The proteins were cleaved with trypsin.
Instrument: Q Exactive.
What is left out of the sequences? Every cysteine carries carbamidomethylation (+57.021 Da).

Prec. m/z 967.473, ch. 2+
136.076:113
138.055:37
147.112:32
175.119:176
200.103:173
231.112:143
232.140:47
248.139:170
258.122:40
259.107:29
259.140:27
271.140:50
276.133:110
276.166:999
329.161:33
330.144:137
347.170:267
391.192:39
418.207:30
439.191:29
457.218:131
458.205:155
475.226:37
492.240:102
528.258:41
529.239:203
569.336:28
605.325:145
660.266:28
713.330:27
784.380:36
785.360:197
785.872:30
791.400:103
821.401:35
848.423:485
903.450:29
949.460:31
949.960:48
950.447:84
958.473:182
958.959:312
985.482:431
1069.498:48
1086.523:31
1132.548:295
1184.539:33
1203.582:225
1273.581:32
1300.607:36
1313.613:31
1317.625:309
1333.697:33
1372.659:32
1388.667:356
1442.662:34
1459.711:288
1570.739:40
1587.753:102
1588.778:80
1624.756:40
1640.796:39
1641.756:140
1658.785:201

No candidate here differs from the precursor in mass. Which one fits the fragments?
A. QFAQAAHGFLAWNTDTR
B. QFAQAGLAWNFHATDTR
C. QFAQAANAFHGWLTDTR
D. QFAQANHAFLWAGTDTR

Choose C, QFAQAANAFHGWLTDTR.

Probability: 99%
Peak labels: 175.119 is y1 | 276.166 is y2 | 391.192 is y3 | 492.240 is y4 | 605.325 is y5 | 791.400 is y6 | 848.423 is y7 | 985.482 is y8 | 1132.548 is y9 | 1203.582 is y10 | 1317.625 is y11 | 1388.667 is y12 | 1459.711 is y13 | 1587.753 is y14 | 903.450 is y16++ | 276.133 is b2 | 347.170 is b3 | 475.226 is b4 | 949.460 is b9 | 1086.523 is b10 | 1658.785 is b15 | 259.140 is y2-NH3 | 1300.607 is y11-NH3 | 1442.662 is y13-NH3 | 1570.739 is y14-NH3 | 785.872 is y14-NH3++ | 1640.796 is y15-H2O | 821.401 is y15-NH3++ | 258.122 is b2-H2O | 259.107 is b2-NH3 | 329.161 is b3-H2O | 330.144 is b3-NH3 | 457.218 is b4-H2O | 458.205 is b4-NH3 | 528.258 is b5-H2O | 529.239 is b5-NH3 | 713.330 is b7-H2O | 784.380 is b8-H2O | 785.360 is b8-NH3 | 1069.498 is b10-NH3 | 1641.756 is b15-NH3 | 248.139 is a2 | 958.473 is precursor-H2O++ | 958.959 is precursor-NH3++ | 200.103 is internal AQ | 271.140 is internal AQA | 418.207 is internal FAQA